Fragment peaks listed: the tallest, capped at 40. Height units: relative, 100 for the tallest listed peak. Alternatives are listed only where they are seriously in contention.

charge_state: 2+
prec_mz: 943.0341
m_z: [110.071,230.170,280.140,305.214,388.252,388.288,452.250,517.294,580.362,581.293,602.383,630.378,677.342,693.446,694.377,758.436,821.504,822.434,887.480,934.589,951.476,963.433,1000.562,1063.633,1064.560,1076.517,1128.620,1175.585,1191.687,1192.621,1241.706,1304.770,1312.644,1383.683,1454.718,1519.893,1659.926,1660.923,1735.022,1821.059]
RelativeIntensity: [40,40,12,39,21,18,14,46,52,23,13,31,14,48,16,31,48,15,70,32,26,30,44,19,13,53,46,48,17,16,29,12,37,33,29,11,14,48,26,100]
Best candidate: [+304.2071]-M[+15.9949]ELQEIQLK[+304.2071]E (tentative, 50%); else [+304.2071]-M[+15.9949]EIQEIQLK[+304.2071]E (tentative, 50%)
Observed mass: 1884.054 Da
Matched peaks (top candidate): 305.214 cleaved tag, 452.250 b1, 517.294 b2-CH4SO, 580.362 y2, 581.293 b2, 630.378 b3-CH4SO, 693.446 y3, 694.377 b3, 758.436 b4-CH4SO, 821.504 y4, 822.434 b4, 887.480 b5-CH4SO, 934.589 y5, 951.476 b5, 1000.562 b6-CH4SO, 1063.633 y6, 1064.560 b6, 1128.620 b7-CH4SO, 1175.585 b7-NH3, 1191.687 y7, 1192.621 b7, 1241.706 b8-CH4SO, 1304.770 y8

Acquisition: Material from Mus musculus was analysed. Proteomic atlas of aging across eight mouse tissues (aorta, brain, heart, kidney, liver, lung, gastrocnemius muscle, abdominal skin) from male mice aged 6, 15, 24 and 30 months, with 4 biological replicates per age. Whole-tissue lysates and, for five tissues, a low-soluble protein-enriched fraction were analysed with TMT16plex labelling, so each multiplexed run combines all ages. The sample: strain: C57BL/6J; genotype: wild type; mixed in run: ages 6, 15, 24 and 30 months. Proteolytic enzyme: trypsin. Acquired on Orbitrap Fusion Lumos.